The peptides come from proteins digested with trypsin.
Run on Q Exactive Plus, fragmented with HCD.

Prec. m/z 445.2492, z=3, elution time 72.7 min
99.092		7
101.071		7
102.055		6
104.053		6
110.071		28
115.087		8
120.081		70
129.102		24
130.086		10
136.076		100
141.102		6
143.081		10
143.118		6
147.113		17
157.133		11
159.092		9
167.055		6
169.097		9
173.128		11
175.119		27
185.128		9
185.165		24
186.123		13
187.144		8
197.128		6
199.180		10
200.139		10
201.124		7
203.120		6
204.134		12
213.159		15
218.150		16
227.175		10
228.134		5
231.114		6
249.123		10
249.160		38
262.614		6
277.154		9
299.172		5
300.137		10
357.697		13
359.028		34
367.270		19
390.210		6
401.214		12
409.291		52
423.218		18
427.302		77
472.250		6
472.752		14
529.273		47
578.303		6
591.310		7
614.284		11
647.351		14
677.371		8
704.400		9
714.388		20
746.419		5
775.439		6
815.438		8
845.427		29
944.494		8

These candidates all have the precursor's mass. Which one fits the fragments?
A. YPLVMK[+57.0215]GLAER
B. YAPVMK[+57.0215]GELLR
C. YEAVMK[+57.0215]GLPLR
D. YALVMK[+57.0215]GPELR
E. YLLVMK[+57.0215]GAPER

Candidate E.

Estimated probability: 90%
Annotated peaks:
175.119	y_1
401.214	y_3
472.250	y_4
529.273	y_5
714.388	y_6
357.697	y_6++
845.427	y_7
423.218	y_7++
944.494	y_8
472.752	y_8++
277.154	b_2
249.160	a_2
102.055	E immonium
104.053	M immonium
136.076	Y immonium